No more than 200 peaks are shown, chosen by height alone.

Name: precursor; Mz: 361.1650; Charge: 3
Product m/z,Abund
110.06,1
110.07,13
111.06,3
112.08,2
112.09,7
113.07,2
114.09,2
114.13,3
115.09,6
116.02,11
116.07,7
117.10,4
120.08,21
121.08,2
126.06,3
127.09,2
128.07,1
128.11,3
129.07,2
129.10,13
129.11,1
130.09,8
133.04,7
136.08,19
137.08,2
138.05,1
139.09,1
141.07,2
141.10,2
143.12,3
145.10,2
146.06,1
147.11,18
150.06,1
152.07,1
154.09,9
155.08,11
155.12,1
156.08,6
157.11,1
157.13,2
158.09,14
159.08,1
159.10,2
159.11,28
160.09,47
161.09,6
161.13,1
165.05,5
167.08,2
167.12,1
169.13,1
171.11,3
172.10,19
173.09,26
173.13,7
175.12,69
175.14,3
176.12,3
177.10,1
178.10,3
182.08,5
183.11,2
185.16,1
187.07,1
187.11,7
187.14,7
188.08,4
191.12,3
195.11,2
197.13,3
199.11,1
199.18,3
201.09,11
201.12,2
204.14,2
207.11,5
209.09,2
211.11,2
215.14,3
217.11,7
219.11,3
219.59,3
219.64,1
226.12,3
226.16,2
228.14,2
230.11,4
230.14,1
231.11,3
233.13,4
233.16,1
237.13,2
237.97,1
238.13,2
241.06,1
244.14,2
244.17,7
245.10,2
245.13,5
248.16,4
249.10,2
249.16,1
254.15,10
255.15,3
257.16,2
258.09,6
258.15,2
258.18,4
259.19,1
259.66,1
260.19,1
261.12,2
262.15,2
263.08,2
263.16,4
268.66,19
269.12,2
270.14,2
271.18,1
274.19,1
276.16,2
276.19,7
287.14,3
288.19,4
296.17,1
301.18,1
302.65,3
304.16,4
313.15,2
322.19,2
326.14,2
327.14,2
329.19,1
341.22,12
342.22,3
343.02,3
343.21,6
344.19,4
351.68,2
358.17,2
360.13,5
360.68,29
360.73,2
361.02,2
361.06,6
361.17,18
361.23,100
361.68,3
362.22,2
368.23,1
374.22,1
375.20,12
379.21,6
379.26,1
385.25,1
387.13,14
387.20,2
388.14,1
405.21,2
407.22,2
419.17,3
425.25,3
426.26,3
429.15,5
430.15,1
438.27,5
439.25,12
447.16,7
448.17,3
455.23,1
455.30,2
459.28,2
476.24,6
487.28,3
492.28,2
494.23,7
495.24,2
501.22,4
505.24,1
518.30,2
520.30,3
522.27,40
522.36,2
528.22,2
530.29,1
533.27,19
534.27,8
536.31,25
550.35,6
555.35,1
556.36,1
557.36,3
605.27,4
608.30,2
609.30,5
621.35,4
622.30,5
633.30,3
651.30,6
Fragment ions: 147.11: y1+; 244.17: y2+; 341.22: y3+; 171.11: y3++; 438.27: y4+; 219.64: y4++; 258.09: b2+; 387.13: b3+; 129.10: y1-H2O+; 130.09: y1-NH3+; 226.16: y2-H2O+; 133.04: a1+; 342.22: y3+ 13C; 388.14: b3+ 13C
Candidates: {"C(cam)PEPC(cam)PPPK": "90%"}
Mass error: -0.1 ppm
Backbone bonds with an ion: 6 of 8
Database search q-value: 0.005
Neutral mass: 1080.473 Da
Order not shown by the fragments: C1-P2, P4-C5

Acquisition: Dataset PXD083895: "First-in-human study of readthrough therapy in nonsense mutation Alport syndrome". organism=Homo sapiens. Conditions of this sample: material: laser-microdissected glomeruli from FFPE kidney biopsy. The enzyme used for digestion was trypsin. Acquisition: HCD on Orbitrap Fusion Lumos.